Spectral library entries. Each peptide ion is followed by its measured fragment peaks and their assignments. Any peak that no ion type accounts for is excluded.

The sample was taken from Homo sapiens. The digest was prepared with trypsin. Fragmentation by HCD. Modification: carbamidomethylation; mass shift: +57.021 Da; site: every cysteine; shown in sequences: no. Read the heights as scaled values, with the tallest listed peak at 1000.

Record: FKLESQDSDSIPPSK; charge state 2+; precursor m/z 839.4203
120.081 = 39 "immonium F"
129.103 = 299 "y1-H2O"
130.087 = 12 "y1-NH3"
147.113 = 34 "y1"
195.113 = 28 "int PP"
216.134 = 15 "y2-H2O"
234.145 = 39 "y2"
243.134 = 17 "int LE"
259.144 = 12 "b2-NH3"
276.171 = 118 "b2"
282.145 = 33 "int PPS"
313.187 = 23 "y3-H2O"
331.126 = 14 "int SQD"
331.198 = 193 "y3"
371.246 = 30 "b3-H2O"
389.255 = 79 "b3"
410.240 = 67 "y4-H2O"
428.251 = 1000 "y4"
518.298 = 32 "b4"
541.335 = 17 "y5"
628.367 = 18 "y6"
733.385 = 10 "b6"
765.888 = 22 "y14^2"
830.428 = 23 "y8"
848.419 = 23 "b7"
945.459 = 14 "y9"
1050.471 = 22 "b9"
1073.510 = 14 "y10"
1119.494 = 31 "b10-H2O"
1137.507 = 46 "b10"
1160.545 = 43 "y11"
1222.598 = 24 "a11"
1232.577 = 41 "b11-H2O"
1250.592 = 58 "b11"
1271.579 = 11 "y12-H2O"
1289.590 = 41 "y12"
1402.671 = 46 "y13"
Match probability: 99%

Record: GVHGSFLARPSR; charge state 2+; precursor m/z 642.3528
129.103 = 773 "a2"
175.119 = 402 "y1"
195.088 = 155 "int HG"
276.146 = 301 "b3-H2O"
294.157 = 360 "b3"
351.179 = 128 "b4"
359.204 = 308 "y3"
438.210 = 86 "b5"
495.778 = 69 "y9^2"
498.277 = 52 "y4-NH3"
546.787 = 139 "b11-NH3^2"
555.300 = 64 "b11^2"
555.795 = 516 "y10-NH3^2"
564.308 = 1000 "y10^2"
569.316 = 77 "y5-NH3"
585.280 = 52 "b6"
586.344 = 52 "y5"
613.841 = 75 "y11^2"
633.348 = 286 "prec-H2O^2"
633.843 = 383 "prec-NH3^2"
682.401 = 87 "y6-NH3"
699.429 = 53 "y6"
829.470 = 102 "y7-NH3"
846.497 = 65 "y7"
916.501 = 215 "y8-NH3"
925.503 = 123 "b9"
933.531 = 116 "y8"
973.523 = 613 "y9-NH3"
990.549 = 331 "y9"
1081.596 = 52 "a11"
1091.584 = 61 "b11-H2O"
1109.591 = 61 "b11"
1110.584 = 100 "y10-NH3"
1127.601 = 156 "y10"
Match probability: 99%

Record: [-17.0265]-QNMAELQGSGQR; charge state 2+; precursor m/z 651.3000
175.120 = 127 "y1"
201.088 = 301 "int AE"
203.085 = 44 "int MA"
208.072 = 45 "b2-H2O"
226.083 = 48 "b2"
242.151 = 122 "int LQ"
314.174 = 66 "int AEL"
329.129 = 75 "a3"
332.128 = 115 "int MAE"
340.097 = 97 "b3-NH3"
357.124 = 1000 "b3"
360.200 = 132 "y3"
400.167 = 82 "a4"
411.133 = 52 "b4-NH3"
428.161 = 682 "b4"
447.232 = 133 "y4"
486.241 = 40 "y5-H2O"
487.224 = 48 "y5-NH3"
504.255 = 994 "y5"
540.179 = 38 "b5-NH3"
557.204 = 275 "b5"
614.303 = 83 "y6-H2O"
615.287 = 174 "y6-NH3"
632.314 = 769 "y6"
728.377 = 40 "y7-NH3"
745.398 = 896 "y7"
856.432 = 66 "y8-H2O"
857.421 = 80 "y8-NH3"
874.441 = 524 "y8"
945.479 = 187 "y9"
Match probability: 99%